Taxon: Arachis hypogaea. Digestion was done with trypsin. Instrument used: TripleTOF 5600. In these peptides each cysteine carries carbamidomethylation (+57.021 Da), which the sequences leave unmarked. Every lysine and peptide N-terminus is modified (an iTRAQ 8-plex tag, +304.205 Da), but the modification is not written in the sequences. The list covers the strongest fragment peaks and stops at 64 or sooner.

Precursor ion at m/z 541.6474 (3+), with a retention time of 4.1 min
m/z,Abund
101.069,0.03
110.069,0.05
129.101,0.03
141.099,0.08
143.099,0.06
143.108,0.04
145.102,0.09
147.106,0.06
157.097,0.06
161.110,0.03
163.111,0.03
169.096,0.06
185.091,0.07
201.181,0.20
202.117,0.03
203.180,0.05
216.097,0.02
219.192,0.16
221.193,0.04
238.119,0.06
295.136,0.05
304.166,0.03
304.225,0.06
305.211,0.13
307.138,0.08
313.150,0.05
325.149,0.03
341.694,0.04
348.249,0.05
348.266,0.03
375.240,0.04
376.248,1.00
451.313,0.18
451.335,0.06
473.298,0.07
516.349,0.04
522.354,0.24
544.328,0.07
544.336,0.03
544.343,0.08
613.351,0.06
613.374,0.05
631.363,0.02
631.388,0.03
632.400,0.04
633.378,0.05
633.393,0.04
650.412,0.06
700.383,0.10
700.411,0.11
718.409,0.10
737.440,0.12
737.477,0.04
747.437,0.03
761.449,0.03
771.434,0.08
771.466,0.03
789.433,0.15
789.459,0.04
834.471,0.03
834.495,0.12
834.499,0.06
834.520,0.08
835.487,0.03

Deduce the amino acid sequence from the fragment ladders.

In neutral form, the 3+ precursor at m/z 541.6474 has a mass of 1621.920 Da.

Starting from water plus a proton (19.018), the y series reads from the C-terminus:
y1 451.313: +432.295 = K(+304.21)
y2 522.354: +71.041 = A
y3 650.412: +128.058 = Q
y4 737.440: +87.028 = S
y5 834.499: +97.059 = P
Last y ion to MH+: 788.43 = a stretch that the mass alone does not identify

b series (read from the N-terminus; start 1.007, a proton):
b1 376.248: +375.241 = A with the terminal +304.21
b2 473.298: +97.050 = P
b3 544.343: +71.045 = A
b4 631.363: +87.020 = S
b5 718.409: +87.046 = S
b6 789.433: +71.024 = A

The matching sequence is APASSAPSQAK, which has a calculated mass of 1621.925 Da.

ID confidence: confident
Fragment annotation:
101.069  imm(Q)
157.097  internal PS-CO
169.096  internal PA
185.091  internal PS
216.097  internal SQ
295.136  internal PSQ-H2O
305.211  cleaved tag
313.150  internal PSQ
348.249  a1+
376.248  b1+
451.313  y1+
473.298  b2+
516.349  a3+
522.354  y2+
544.343  b3+
613.351  b4-H2O+
631.363  b4+
632.400  y3-H2O+
633.393  y3-NH3+
650.412  y3+
700.383  b5-H2O+
718.409  b5+
737.440  y4+
771.434  b6-H2O+
789.433  b6+
834.499  y5+